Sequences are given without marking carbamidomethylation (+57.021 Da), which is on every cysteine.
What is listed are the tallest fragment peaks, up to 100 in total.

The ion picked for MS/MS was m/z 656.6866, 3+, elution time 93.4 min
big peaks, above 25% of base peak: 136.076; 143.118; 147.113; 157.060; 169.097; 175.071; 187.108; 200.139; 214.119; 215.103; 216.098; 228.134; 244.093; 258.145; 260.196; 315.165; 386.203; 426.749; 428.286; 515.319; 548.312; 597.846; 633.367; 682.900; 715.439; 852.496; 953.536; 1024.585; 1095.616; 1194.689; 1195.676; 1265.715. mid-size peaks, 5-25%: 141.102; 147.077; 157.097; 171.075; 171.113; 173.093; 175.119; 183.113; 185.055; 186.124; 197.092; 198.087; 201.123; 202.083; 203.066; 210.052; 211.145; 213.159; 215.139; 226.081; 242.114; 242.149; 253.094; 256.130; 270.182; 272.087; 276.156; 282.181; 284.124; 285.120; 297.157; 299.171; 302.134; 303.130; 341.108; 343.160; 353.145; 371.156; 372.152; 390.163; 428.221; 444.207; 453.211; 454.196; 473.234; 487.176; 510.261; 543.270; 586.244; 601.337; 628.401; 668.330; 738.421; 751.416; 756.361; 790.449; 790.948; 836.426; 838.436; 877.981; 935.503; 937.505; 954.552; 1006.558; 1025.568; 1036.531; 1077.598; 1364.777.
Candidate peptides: {"VN(deam)SSSQVAVAATHSLSPALK": 0.90}
Calculated monoisotopic mass: 1967.0324 Da
Mass error: +2.8 ppm
Cleavages seen: 16 of 19
From protein: Probable voltage-dependent anion-selective channel (vdac-1, Q21752)
Protein positions: 237-256
Observed mass: 1967.038 Da
Residues whose order the peaks leave open: V1-N2, S5-Q6, P17-A18
Labelled peaks:
141.10 int. PA-CO
143.12 int. VA-CO
147.08 int. SS-CO
147.11 y1
157.06 int. SS-H2O
169.10 int. PA
171.11 int. VA
173.09 int. AT
175.07 int. SS
183.11 int. SL-H2O
185.06 int. N(deam)S-H2O
187.11 a2
197.09 b2-H2O
198.09 int. SQ-H2O
200.14 int. QV-CO
201.12 int. SL
203.07 int. N(deam)S
215.10 b2
216.10 int. SQ
228.13 int. QV
242.15 int. AVA
256.13 int. SPA
260.20 y2
270.18 int. VAV
282.18 int. PAL
284.12 b3-H2O
285.12 int. SSQ-H2O
297.16 int. SQV-H2O
299.17 int. QVA
302.13 b3
303.13 int. SSQ
315.17 int. SQV
371.16 b4-H2O
386.20 int. SQVA
390.16 int. SSSQ
426.75 y8²⁺
428.29 y4
515.32 y5
548.31 y11²⁺
586.24 b6-H2O
597.85 y12²⁺
628.40 y6
633.37 y13²⁺
682.90 y14²⁺
715.44 y7
738.42 y15-NH3²⁺
756.36 b8-H2O
790.45 y16²⁺
790.95 y16²⁺ iso1
852.50 y8
953.54 y9
1006.56 y10-H2O
1024.59 y10
1077.60 y11-H2O
1095.62 y11
1194.69 y12
1265.72 y13
1364.78 y14

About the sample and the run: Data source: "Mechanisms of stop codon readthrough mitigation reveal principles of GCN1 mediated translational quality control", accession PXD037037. Organisms in this study: Caenorhabditis elegans and Homo sapiens. The proteins underwent trypsin digestion. Instrument: Q Exactive HF (fragmentation by HCD).